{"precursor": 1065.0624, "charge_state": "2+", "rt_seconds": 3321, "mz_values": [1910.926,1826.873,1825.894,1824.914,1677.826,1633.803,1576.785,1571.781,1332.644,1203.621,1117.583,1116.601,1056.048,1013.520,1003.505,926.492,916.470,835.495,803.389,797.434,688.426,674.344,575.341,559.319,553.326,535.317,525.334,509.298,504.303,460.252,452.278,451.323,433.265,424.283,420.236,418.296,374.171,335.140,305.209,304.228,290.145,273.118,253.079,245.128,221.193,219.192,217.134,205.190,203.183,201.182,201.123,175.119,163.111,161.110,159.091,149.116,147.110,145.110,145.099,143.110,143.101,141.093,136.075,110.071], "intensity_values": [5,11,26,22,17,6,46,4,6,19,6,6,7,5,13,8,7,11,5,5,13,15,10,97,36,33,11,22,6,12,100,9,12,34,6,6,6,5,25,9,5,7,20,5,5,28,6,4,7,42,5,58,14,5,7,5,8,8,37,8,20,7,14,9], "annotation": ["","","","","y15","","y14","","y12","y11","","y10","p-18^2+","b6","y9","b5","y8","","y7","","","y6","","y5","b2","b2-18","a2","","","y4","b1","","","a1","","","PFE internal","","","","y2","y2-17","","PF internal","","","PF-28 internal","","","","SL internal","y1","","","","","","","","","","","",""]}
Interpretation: (itraq8)-FTPFESLSLEDVGLDR
Estimated confidence: 0.99
Close rivals: none close
PTMs: an iTRAQ 8-plex tag on the N-terminus
Molecular formula: C89[13C]7H149N22[15N]O31
Mass error: +5.0 ppm
Intensity explained: 55%
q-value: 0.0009
Precursor neutral mass: 2128.110 Da

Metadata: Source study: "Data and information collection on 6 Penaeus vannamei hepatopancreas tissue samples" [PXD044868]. Origin (species): Penaeus vannamei. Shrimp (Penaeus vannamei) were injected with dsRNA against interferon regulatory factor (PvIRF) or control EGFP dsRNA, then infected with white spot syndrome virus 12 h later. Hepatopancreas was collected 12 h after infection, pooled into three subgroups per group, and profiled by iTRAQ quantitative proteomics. Recorded for this sample: material: hepatopancreas; treatment: white spot syndrome virus infection; time: 12 h post infection. Digest: trypsin. The data come from Q Exactive HF.